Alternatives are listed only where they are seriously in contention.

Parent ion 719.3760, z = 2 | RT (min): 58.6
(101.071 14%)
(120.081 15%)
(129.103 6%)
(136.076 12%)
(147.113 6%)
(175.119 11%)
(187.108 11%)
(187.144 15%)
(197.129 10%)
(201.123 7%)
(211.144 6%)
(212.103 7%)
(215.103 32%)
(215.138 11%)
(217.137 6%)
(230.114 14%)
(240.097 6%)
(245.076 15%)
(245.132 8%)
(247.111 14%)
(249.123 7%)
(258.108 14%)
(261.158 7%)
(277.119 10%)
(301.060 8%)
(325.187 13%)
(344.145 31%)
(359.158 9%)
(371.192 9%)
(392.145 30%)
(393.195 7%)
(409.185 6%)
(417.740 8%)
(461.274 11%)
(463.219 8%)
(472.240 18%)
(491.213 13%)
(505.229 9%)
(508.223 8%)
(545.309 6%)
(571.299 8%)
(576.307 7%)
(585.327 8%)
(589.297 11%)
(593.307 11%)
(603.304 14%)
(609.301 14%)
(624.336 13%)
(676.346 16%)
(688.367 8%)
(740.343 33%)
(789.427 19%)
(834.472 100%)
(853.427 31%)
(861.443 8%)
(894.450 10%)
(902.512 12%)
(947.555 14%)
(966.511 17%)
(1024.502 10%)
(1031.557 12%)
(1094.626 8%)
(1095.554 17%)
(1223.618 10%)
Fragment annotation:
740.343 y6
853.427 y7
789.427 y7-CH4SO
472.240 b4
1095.554 y9
966.511 y8
676.346 y6-CH4SO
187.144 a2
603.304 y10-H2O^2
609.301 y5
101.071 imm Q
325.187 b3-H2O
1031.557 y9-CH4SO
902.512 y8-CH4SO
175.119 y1
215.138 b2
1223.618 y10
197.129 b2-H2O
359.158 internal TQE
371.192 internal QEL
585.327 b5
409.185 y3
Assignment: LTQELLMSLSM[Oxidation]R
Probability: 75%
Close rivals: LTQELLM[Oxidation]SLSMR - 25%
Neutral mass: 1436.737 Da

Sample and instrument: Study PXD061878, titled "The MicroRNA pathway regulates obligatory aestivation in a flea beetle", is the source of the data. Organism of origin: Psylliodes chrysocephalus. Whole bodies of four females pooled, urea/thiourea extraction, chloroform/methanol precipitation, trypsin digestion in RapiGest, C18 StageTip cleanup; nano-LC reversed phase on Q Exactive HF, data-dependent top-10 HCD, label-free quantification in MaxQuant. Sample details: material: whole body, adult females (pool of 4). The protease used was trypsin. MS/MS fragmentation: HCD.